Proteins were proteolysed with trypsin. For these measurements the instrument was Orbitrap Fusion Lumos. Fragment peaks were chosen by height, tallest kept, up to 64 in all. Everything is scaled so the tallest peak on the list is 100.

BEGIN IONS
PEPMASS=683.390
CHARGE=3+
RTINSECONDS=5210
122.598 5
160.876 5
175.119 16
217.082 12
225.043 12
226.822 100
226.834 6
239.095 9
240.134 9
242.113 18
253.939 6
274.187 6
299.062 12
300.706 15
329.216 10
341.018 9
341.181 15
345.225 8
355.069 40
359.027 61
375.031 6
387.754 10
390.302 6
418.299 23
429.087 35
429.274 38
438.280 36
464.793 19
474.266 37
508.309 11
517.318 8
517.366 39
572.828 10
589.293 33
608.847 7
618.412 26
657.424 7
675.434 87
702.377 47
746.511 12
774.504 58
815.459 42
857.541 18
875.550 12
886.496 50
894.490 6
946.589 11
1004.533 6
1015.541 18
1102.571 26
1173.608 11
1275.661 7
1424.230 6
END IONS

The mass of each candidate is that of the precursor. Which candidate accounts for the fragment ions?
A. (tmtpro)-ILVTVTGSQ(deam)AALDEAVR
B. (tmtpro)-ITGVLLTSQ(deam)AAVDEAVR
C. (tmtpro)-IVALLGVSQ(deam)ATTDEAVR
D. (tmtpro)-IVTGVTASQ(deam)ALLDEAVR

Final answer: D, (tmtpro)-IVTGVTASQ(deam)ALLDEAVR. Matched b and y ions by option: 7 for A, 7 for B, 7 for C and 18 for D.

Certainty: 99%
Fragment matches:
175.12,y1
217.08,internal SQ(deam)
274.19,y2
345.23,y3
390.30,a1
418.30,b1
474.27,y4
517.37,b2
589.29,y5
618.41,b3
657.42,b4-H2O
675.43,b4
702.38,y6
746.51,a5
774.50,b5
815.46,y7
857.54,b6-H2O
875.55,b6
886.50,y8
946.59,b7
1015.54,y9
1102.57,y10
1173.61,y11